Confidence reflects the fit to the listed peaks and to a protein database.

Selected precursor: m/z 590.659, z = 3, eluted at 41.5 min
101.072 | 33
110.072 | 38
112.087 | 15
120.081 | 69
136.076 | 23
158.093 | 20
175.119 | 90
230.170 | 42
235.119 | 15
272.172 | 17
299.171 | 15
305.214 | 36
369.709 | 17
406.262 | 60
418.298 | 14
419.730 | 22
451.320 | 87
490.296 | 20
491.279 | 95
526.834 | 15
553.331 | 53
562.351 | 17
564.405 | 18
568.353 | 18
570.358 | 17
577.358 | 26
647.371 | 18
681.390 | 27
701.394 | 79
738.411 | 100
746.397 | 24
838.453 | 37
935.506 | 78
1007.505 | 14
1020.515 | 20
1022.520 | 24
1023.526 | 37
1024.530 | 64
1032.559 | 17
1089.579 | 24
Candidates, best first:
#1 [TMTpro]-TFQGPPHGIQVER	very strong, 99%
Modified residues: a TMTpro tag on the N-terminus | Chemical formula: C73[13C]7H125N21[15N]2O22 | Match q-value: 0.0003 | Measured neutral mass: 1768.955 Da
Ion assignments: Q immonium 101.072, H immonium 110.072, R-NH3 immonium 112.087, F immonium 120.081, y1-NH3 158.093, y1 175.119, internal PH 235.119, internal GIQ 299.171, cleaved tag 305.214, b1 406.262, y7 2+ 419.730, b2 553.331, b3 681.390, y6 701.394, b4 738.411, y7 838.453, y8 935.506, y9 1032.559, y10 1089.579

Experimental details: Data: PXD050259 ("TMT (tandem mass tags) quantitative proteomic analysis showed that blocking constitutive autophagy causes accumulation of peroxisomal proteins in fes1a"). Sampled organism(s): Arabidopsis thaliana. Sample details: material: seedlings; medium: MS solid medium. The enzyme used for digestion was trypsin. Fragmentation: HCD; instrument: Q Exactive HF.